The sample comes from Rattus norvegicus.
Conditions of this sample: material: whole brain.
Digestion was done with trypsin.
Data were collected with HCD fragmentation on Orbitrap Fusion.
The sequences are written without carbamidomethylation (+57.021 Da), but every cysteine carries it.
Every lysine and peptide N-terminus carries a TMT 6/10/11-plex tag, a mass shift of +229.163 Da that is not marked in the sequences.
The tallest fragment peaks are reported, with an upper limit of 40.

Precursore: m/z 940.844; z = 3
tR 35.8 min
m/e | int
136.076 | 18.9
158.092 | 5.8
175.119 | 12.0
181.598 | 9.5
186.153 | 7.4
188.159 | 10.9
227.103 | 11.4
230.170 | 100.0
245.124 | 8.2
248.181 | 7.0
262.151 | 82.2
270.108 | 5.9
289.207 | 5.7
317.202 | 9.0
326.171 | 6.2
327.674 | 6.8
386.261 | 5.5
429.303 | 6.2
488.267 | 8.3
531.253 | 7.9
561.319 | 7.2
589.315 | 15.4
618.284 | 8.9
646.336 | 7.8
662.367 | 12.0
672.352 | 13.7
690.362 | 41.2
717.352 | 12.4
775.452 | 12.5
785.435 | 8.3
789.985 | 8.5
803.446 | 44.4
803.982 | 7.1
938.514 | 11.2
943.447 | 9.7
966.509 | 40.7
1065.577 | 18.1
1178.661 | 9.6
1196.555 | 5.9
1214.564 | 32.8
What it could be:
1) SGGGTTLYVLAKPSSPEVSGPDSR (0.99)
Matched intensity: 90% | Bond coverage: 15 of 23 | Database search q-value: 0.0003 | Source protein: Tyrosine-protein phosphatase non-receptor type substrate 1 (Sirpa, P97710) | Location: 138-161 | Species: Rattus norvegicus | Residues the ladder does not order: A11-K12, P13-S15, P16-E17, G20-D22
Assignments: 175.119 (y1), 262.151 (y2), 531.253 (y5), 618.284 (y6), 717.352 (y7), 943.447 (y9), 1214.564 (y12), 317.202 (b1), 488.267 (b4), 589.315 (b5), 690.362 (b6), 803.446 (b7), 966.509 (b8), 1065.577 (b9), 1178.661 (b10), 803.982 (b12^2), 158.092 (y1-17), 245.124 (y2-17), 1196.555 (y12-18), 672.352 (b6-18), 785.435 (b7-18), 289.207 (a1), 561.319 (a5), 662.367 (a6), 775.452 (a7), 938.514 (a8), 227.103 (internal PE), 270.108 (internal GPD), 326.171 (internal PEV), 429.303 (internal AK), 136.076 (imm Y), 230.170 (tag ion)